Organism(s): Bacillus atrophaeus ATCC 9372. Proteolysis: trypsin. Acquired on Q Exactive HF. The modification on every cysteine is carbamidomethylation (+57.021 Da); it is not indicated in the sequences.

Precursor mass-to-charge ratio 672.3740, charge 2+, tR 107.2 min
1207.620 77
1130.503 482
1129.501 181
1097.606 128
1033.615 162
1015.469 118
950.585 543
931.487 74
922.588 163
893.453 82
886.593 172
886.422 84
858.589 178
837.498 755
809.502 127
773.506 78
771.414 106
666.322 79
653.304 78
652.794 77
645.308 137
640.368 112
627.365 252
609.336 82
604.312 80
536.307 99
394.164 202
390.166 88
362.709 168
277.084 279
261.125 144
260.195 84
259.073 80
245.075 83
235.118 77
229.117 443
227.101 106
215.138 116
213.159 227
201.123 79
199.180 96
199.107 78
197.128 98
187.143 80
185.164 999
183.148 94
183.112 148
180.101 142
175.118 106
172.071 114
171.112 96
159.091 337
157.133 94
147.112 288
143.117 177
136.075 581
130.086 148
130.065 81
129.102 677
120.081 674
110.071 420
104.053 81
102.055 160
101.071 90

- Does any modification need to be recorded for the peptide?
  Yes: oxidation on M3 and oxidation on M9.

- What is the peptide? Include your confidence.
    RPM[Oxidation]ILPIIM[Oxidation]EV	high, 95%

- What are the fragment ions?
  837.498 = b7 | 950.585 = b8 | 229.117 = y2-18 | 627.365 = b5 | 394.164 = y3 | 362.709 = b6(2+) | 922.588 = a8 | 1033.615 = b9-64 | 102.055 = immonium E | 1097.606 = b9 | 809.502 = a7 | 390.166 = internal IM[Oxidation]E | 104.053 = immonium M | 773.506 = b7-64